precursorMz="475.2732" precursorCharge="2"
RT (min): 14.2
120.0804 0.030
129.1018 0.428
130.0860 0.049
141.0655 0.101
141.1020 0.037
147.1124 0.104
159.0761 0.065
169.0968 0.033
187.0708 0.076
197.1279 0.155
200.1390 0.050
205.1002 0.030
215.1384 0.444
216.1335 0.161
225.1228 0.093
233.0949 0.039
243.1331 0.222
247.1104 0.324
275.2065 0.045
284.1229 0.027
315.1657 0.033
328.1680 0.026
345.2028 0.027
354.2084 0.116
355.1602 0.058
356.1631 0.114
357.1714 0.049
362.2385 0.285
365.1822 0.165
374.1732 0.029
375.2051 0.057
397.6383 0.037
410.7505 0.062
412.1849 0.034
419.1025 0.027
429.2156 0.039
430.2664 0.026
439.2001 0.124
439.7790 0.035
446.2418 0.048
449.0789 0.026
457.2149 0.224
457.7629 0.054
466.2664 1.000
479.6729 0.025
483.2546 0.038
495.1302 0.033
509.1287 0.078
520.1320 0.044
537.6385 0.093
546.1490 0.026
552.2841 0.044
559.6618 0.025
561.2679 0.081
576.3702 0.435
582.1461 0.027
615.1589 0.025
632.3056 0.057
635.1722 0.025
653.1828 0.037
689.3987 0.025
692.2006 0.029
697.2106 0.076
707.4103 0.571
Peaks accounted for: 147.1124 is y1 | 275.2065 is y2 | 362.2385 is y3 | 576.3702 is y5 | 707.4103 is y6 | 354.2084 is y6++ | 410.7505 is y7++ | 243.1331 is b2 | 374.1732 is b3 | 129.1018 is y1-H2O | 130.0860 is y1-NH3 | 689.3987 is y6-H2O | 345.2028 is y6-H2O++ | 225.1228 is b2-H2O | 356.1631 is b3-H2O | 457.2149 is b4-H2O | 215.1384 is a2 | 466.2664 is precursor-H2O++ | 205.1002 is internal-MT-CO | 216.1335 is internal-SK | 233.0949 is internal-MT | 430.2664 is internal-TISK
Best hit: ELMTISKK
Match confidence: high
Elemental formula: C41H76N10O13S
Bond coverage: 6 of 7
From protein: Dihydrolipoyllysine-residue acetyltransferase component of pyruvate dehydrogenase complex (aceF, P06959)
Residues: 525-532
Protein's organism: Escherichia coli
Precursor neutral mass: 948.532 Da
Order not fixed by the main ion series: T4-I5

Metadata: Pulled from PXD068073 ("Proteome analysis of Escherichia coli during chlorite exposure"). The sample was prepared from Escherichia coli. Enzymatic digestion was performed using trypsin. Instrument used: Orbitrap Astral.